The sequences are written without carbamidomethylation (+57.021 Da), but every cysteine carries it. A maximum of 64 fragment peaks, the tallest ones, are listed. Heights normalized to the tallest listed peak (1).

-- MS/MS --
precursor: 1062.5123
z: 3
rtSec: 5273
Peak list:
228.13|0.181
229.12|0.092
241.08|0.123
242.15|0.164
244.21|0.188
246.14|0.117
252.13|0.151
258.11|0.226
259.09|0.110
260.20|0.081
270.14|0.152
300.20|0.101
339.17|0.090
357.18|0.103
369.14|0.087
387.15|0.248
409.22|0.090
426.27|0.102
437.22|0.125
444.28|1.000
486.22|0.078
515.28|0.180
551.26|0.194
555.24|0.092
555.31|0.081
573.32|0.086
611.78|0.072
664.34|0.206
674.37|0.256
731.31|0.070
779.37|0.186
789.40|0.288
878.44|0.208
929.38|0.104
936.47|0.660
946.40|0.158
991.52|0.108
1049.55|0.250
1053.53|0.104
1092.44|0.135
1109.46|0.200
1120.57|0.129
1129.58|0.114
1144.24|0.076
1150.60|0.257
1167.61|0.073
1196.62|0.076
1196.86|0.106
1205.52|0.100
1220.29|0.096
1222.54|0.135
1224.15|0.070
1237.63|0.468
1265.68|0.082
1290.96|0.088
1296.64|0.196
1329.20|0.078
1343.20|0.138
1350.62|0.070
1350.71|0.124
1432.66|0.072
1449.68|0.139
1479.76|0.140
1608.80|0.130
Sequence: AINNGNM(ox)SQYLQVQEELSTLFDTEPSLK 0.99
Modifications: oxidation on M7
Taxon: Entamoeba histolytica
Stretches of unproven order: A1-M7, S8-Q9, P25-S26, L27-K28
Fragment matches: [(260.20, "y(2)"), (444.28, "y(4)"), (573.32, "y(5)"), (674.37, "y(6)"), (789.40, "y(7)"), (936.47, "y(8)"), (1049.55, "y(9)"), (1150.60, "y(10)"), (1237.63, "y(11)"), (1350.71, "y(12)"), (1479.76, "y(13)"), (1608.80, "y(14)"), (1120.57, "y(19)++"), (731.31, "b(7)"), (946.40, "b(9)"), (1109.46, "b(10)"), (1222.54, "b(11)"), (1350.62, "b(12)"), (1449.68, "b(13)"), (426.27, "y(4)-H2O"), (555.31, "y(5)-H2O"), (929.38, "b(9)-NH3"), (1092.44, "b(10)-NH3"), (1205.52, "b(11)-NH3"), (1432.66, "b(13)-NH3"), (228.13, "internal IN"), (241.08, "internal EE-H2O"), (242.15, "internal LQ"), (258.11, "internal QE"), (259.09, "internal EE"), (339.17, "internal VQE-H2O"), (357.18, "internal VQE"), (369.14, "internal QEE-H2O"), (387.15, "internal QEE"), (486.22, "internal VQEE")]

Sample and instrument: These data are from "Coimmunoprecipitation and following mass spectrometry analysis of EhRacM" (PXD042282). Sample from Entamoeba histolytica HM-1:IMSS. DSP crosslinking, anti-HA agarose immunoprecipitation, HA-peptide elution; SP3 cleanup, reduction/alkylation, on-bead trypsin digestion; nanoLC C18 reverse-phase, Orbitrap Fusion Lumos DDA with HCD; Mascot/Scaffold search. Sample conditions: strain: HM-1:IMSS; material: trophozoites; genotype: empty vector (pEhEx-HA mock); treatment: DSP crosslinking; medium: BIS medium; extract: anti-HA co-immunoprecipitation eluate. Protease for the digest: trypsin. MS instrument: Orbitrap Fusion Lumos.